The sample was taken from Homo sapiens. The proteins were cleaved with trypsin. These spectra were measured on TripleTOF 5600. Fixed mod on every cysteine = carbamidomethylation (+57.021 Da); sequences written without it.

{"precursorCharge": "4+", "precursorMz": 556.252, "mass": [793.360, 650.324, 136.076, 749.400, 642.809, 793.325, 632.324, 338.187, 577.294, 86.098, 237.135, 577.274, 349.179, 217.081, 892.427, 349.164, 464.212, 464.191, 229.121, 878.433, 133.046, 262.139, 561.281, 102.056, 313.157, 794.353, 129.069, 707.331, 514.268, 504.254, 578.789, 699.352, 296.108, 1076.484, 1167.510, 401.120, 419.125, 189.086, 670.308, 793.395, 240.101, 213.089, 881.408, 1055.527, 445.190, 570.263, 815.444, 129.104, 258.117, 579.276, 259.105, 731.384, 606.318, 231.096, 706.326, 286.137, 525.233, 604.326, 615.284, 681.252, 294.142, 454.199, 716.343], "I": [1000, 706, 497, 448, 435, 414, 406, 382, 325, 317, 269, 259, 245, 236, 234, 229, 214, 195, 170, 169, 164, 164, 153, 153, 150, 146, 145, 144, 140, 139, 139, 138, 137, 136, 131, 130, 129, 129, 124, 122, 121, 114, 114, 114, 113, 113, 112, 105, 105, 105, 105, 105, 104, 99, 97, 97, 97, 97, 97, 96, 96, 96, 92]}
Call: VHTPSGAVEECYVSELDSDK, 0.99
Modifications: only the fixed ones | Chemical formula: C93H144N24O37S | Calculated mass: 2220.9845 Da | Intensity explained: 52% | Bonds covered: 12 of 19 | Taxon: Homo sapiens | Neutral mass: 2220.979 Da
Fragment matches: {"86.098": "Imm-L/I", "102.056": "Imm-E", "136.076": "Imm-Y", "189.086": "int. SE-CO", "217.081": "int. SE", "237.135": "b2+", "262.139": "y2+", "338.187": "b3+", "419.125": "int. EEC", "445.190": "int. SELD", "464.191": "y4+", "504.254": "b5-H2O+", "561.281": "b6-H2O+", "577.274": "y5+", "632.324": "b7-H2O+", "650.324": "b7+", "706.326": "y6+", "731.384": "b8-H2O+", "749.400": "b8+", "793.360": "y7+", "878.433": "b9+", "892.427": "y8+", "1167.510": "b11+"}